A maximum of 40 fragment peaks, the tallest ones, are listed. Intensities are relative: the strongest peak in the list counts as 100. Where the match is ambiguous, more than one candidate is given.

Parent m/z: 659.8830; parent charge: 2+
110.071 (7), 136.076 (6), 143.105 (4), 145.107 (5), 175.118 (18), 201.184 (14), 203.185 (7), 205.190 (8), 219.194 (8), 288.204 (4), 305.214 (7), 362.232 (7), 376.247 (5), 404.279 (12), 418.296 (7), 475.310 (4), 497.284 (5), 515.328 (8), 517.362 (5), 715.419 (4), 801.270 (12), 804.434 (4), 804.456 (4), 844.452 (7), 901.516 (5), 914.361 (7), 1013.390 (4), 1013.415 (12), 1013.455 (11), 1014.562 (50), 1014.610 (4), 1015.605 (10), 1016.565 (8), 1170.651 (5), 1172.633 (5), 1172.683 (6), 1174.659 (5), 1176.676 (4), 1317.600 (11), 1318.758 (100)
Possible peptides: {"[iTRAQ8plex]-GLEAEVAGLR": "90%"}
Formula: C50[13C]7H99N16[15N]O18; Bonds covered: 6 of 9; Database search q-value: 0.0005; From protein: Myosin heavy chain 14 (MYH14, A0ABI8A7B1); Location: 1308-1317; Protein's organism: Felis catus; Order taken from the database: A4-E5, V6-G8
Fragment ions: 175.12 (y(1)), 288.20 (y(2)), 305.21 (whole tag), 362.23 (b(1)), 475.31 (b(2)), 515.33 (y(5)), 715.42 (y(7)), 804.43 (b(5)), 844.45 (y(8)), 1318.76 (parent)

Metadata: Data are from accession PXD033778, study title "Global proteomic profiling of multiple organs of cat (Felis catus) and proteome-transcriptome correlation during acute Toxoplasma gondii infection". Species of origin: Felis catus. Conditions of this sample: time: 7 days post-infection. The peptides result from digestion with trypsin. Instrument = TripleTOF 5600.